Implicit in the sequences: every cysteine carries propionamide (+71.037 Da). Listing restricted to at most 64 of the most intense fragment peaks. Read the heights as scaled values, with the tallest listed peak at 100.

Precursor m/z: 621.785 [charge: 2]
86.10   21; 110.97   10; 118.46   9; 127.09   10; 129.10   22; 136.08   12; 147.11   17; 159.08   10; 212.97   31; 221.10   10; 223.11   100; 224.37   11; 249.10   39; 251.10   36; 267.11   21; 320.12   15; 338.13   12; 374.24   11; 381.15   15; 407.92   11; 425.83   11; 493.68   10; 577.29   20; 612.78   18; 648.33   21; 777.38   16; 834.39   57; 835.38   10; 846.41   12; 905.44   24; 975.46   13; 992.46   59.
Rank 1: SYSAGEASEVSR, probability 99%
Chemical formula: C50H79N15O22
Theoretical neutral mass: 1241.5524 Da
Bond coverage: 6 of 11
From protein: HECT-type E3 ubiquitin transferase (HECW1, F1N0L0)
Species: Bos taurus
Observed mass: 1241.555 Da
Stretches of unproven order: S1-Y2, S8-R12
What each peak is: 577.29 = y5 | 648.33 = y6 | 777.38 = y7 | 834.39 = y8 | 905.44 = y9 | 992.46 = y10 | 251.10 = b2 | 338.13 = b3 | 320.12 = b3-H2O | 223.11 = a2 | 612.78 = precursor-H2O^2 | 159.08 = internal SA | 136.08 = imm Y

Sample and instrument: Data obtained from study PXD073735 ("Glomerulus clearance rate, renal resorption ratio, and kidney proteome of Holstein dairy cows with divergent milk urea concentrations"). The sample was prepared from Bos taurus. Protein cleavage by trypsin. Spectra were acquired on Q Exactive HF.